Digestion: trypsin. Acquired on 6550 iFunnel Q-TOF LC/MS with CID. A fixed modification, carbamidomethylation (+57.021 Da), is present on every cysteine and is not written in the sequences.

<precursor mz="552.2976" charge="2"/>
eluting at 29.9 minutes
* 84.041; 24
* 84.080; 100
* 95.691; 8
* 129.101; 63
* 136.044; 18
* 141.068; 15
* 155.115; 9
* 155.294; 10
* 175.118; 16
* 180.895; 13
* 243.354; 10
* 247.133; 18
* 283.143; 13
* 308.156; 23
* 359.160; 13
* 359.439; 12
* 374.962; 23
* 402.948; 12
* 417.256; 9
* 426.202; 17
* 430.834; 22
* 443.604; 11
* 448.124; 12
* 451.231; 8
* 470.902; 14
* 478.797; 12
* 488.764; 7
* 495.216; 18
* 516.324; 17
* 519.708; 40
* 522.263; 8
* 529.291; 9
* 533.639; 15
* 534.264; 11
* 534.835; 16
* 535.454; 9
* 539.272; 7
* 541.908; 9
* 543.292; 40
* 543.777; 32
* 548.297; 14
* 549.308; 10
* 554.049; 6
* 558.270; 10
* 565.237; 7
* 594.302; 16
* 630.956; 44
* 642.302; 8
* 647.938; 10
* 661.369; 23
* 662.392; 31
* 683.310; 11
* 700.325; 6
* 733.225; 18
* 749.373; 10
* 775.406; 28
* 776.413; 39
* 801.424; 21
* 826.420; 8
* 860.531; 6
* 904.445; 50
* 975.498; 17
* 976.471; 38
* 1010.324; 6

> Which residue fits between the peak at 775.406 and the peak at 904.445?
A residue mass of 129.043, that of glutamate (E), matches the observed gap of 129.039.

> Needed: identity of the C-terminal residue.
It is arginine (R).

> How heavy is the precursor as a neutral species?
The neutral mass is 1102.581 Da, from (m/z − 1.00728) × 2.

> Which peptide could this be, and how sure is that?
KAENLMLER 99%

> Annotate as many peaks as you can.
84.08	imm K-NH3
904.45	y7+
543.29	precursor-H2O++
543.78	precursor-NH3++
775.41	y6+
661.37	y5+
426.20	b4-NH3+
975.50	y8+
175.12	y1+
548.30	y4+
539.27	b5-NH3+

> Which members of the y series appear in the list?
y1, y4, y5, y6, y7 and y8.

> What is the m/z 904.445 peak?
The signal at m/z 904.445 corresponds to y7+, namely the last 7 residues (ENLMLER), charge 1+.

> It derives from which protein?
Aspartate aminotransferase (L484_014455, W9QJN2, Morus notabilis), residues 115 to 123.